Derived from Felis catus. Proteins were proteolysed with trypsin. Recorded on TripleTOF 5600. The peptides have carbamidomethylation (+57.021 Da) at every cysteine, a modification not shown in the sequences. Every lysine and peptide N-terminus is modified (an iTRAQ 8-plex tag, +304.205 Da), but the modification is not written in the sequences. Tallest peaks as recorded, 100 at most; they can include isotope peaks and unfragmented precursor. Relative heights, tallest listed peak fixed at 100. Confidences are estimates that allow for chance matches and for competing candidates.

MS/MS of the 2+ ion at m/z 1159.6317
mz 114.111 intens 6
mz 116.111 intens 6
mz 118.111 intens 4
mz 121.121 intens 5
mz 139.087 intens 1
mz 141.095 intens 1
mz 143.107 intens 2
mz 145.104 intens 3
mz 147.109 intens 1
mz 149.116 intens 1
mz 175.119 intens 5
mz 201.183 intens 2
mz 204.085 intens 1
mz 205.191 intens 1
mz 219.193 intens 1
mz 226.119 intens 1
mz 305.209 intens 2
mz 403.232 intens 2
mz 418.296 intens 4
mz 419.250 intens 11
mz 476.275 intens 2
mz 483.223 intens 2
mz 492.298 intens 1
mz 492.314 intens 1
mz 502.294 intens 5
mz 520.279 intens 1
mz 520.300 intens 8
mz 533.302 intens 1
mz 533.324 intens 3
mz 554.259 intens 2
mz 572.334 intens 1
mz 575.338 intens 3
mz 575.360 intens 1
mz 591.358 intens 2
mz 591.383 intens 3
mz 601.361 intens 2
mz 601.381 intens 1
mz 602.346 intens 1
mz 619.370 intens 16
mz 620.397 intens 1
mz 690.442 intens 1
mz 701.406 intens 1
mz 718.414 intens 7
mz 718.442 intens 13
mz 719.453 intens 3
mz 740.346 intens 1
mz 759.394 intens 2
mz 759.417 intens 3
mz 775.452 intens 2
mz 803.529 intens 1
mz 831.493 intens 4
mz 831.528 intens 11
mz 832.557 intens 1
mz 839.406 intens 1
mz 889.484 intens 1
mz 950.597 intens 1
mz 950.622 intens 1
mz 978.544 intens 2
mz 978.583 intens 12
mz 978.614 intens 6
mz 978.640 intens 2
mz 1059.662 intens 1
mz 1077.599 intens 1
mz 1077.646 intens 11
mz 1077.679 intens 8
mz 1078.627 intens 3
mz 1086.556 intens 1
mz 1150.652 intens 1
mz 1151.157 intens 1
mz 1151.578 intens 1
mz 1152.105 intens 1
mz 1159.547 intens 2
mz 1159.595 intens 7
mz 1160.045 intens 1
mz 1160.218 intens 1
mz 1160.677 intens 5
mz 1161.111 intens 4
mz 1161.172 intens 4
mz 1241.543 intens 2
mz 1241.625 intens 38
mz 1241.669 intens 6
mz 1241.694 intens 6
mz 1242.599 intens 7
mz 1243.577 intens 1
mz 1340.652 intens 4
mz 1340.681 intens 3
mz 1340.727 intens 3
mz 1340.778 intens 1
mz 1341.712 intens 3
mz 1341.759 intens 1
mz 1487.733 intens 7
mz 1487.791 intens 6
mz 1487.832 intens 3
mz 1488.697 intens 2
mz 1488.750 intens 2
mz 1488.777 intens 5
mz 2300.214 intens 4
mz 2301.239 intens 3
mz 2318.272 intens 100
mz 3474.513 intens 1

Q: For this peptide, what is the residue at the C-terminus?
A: It is arginine (R).

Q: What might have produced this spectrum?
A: NTVVLFVPQQEAWVVER
Probability: 99%

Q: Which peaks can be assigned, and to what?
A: 114.111 -> tag reporter; 116.111 -> tag reporter; 118.111 -> tag reporter; 121.121 -> tag reporter; 175.119 -> y1; 403.232 -> y3; 419.250 -> b1; 492.314 -> a2; 502.294 -> y4; 520.300 -> b2; 554.259 -> internal PQQEA; 591.383 -> a3; 601.361 -> b3-H2O; 602.346 -> b3-NH3; 619.370 -> b3; 690.442 -> a4; 701.406 -> b4-NH3; 718.442 -> b4; 759.417 -> y6; 803.529 -> a5; 831.528 -> b5; 950.597 -> a6; 978.583 -> b6; 1059.662 -> b7-H2O; 1077.646 -> b7; 1150.652 -> p-H2O^2+; 1151.157 -> p-H2O^2+ iso1; 1241.625 -> y10; 1340.681 -> y11; 1487.791 -> y12; 2318.272 -> p

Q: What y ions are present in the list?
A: y1, y3, y4, y6, y10, y11 and y12.

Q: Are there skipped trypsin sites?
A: There are none.

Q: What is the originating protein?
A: Band 7 domain-containing protein (STOML2, A0ABI7WVI0), residues 35 to 51.